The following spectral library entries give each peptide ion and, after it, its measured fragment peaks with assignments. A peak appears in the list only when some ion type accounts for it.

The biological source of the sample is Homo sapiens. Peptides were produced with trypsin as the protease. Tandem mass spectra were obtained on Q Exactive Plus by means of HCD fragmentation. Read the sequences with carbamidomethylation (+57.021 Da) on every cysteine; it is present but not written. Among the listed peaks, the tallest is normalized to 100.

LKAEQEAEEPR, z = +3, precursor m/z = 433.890
* 101.071  10 = Imm-Q
* 102.055  46 = Imm-E
* 158.092  7 = y1-NH3+
* 173.092  10 = internal-AE-CO
* 175.119  34 = y1+
* 201.087  13 = internal-AE
* 240.098  6 = internal-EQ-H2O
* 242.185  7 = b2+
* 255.144  17 = y2-NH3+
* 258.107  8 = internal-EQ
* 272.171  100 = y2+
* 383.202  6 = y3-H2O+
* 401.214  16 = y3+
* 424.258  7 = b4-H2O+
* 512.250  10 = y4-H2O+
* 530.256  44 = y4+
* 601.293  35 = y5+
* 699.366  6 = b6+
* 730.334  9 = y6+
Estimated probability: 0.98

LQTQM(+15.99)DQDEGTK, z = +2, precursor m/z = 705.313
* 101.071  9 = Imm-Q
* 129.102  24 = y1-H2O+
* 130.086  13 = y1-NH3+
* 147.113  26 = y1+
* 212.103  14 = internal-QT-H2O
* 214.155  9 = a2+
* 225.123  46 = b2-NH3+
* 230.113  26 = internal-QT
* 242.150  100 = b2+
* 248.161  10 = y2+
* 305.182  41 = y3+
* 325.186  10 = b3-H2O+
* 343.197  15 = b3+
* 416.214  17 = y4-H2O+
* 434.224  48 = y4+
* 525.212  9 = y9-H2O++
* 549.252  25 = y5+
* 639.766  16 = y11-H2O++
* 660.284  15 = y6-NH3+
* 677.310  29 = y6+
* 792.336  47 = y7+
* 875.372  41 = y8-CH4SO+
* 939.372  49 = y8+
* 1003.433  11 = y9-CH4SO+
* 1050.410  15 = y9-NH3+
* 1067.427  15 = y9+
* 1104.480  75 = y10-CH4SO+
* 1168.477  62 = y10+
Estimated probability: 0.99

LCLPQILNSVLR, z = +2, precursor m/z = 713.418
* 175.119  16 = y1+
* 183.149  13 = internal-LP-CO
* 187.108  8 = internal-SV
* 211.144  13 = internal-LP
* 226.119  17 = internal-PQ
* 242.149  7 = internal-QI
* 246.127  15 = a2+
* 274.121  50 = b2+
* 339.202  14 = internal-LPQ
* 520.317  16 = y9++
* 588.341  10 = y5+
* 701.433  17 = y6+
* 814.511  23 = y7+
* 942.567  9 = y8+
* 1039.625  100 = y9+
* 1152.716  15 = y10+
Estimated probability: 0.99

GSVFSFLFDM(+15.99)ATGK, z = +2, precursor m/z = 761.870
* 104.053  9 = Imm-M
* 120.081  100 = Imm-F
* 129.102  31 = y1-H2O+
* 130.087  11 = y1-NH3+
* 147.112  18 = y1+
* 204.135  10 = y2+
* 207.113  14 = internal-FS-CO
* 226.118  42 = b3-H2O+
* 235.107  17 = internal-FS
* 244.130  13 = b3+
* 305.181  15 = y3+
* 459.257  13 = y5-CH4SO+
* 523.257  9 = y5+
* 638.284  13 = y6+
* 721.348  20 = y7-CH4SO+
* 785.347  26 = y7+
* 898.432  20 = y8+
* 981.502  15 = y9-CH4SO+
* 1045.500  12 = y9+
* 1068.528  14 = y10-CH4SO+
* 1132.533  15 = y10+
* 1215.607  9 = y11-CH4SO+
Estimated probability: 0.99

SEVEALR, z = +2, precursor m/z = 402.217
* 102.055  7 = Imm-E
* 158.092  7 = y1-NH3+
* 175.119  31 = y1+
* 189.087  75 = a2+
* 201.123  10 = internal-EV-CO
* 217.082  56 = b2+
* 229.117  7 = internal-EV
* 271.176  9 = y2-NH3+
* 288.202  7 = y2+
* 300.155  8 = internal-VEA
* 342.214  6 = y3-NH3+
* 359.239  41 = y3+
* 470.271  11 = y4-H2O+
* 488.282  64 = y4+
* 587.350  100 = y5+
* 698.379  6 = y6-H2O+
* 716.392  4 = y6+
Estimated probability: 0.99